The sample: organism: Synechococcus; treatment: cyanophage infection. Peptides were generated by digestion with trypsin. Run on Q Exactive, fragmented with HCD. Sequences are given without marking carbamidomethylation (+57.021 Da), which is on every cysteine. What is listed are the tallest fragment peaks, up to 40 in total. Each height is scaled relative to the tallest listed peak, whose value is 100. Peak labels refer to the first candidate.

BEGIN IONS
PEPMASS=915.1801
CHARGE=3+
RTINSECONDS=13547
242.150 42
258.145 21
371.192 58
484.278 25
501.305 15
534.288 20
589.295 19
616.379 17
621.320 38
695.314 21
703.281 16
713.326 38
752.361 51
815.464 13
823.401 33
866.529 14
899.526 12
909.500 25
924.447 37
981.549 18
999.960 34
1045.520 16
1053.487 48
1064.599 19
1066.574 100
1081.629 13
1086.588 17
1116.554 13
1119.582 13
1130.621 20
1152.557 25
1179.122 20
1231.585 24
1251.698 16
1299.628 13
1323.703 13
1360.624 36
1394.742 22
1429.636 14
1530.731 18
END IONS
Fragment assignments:
- y_5, 616.38
- y_7, 866.53
- y_8, 981.55
- y_11, 1323.70
- y_12, 1394.74
- y_20²⁺, 1130.62
- b_2, 242.15
- b_3, 371.19
- b_4, 484.28
- b_9, 1066.57
- b_21²⁺, 1179.12
- precursor-NH3³⁺, 909.50
Proposed peptide: IQELKPDLEIAVADNLDHLTQLVR 90%
Calculated mass: 2742.4916 Da
Error: +9.8 ppm
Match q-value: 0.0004
Observed mass: 2742.518 Da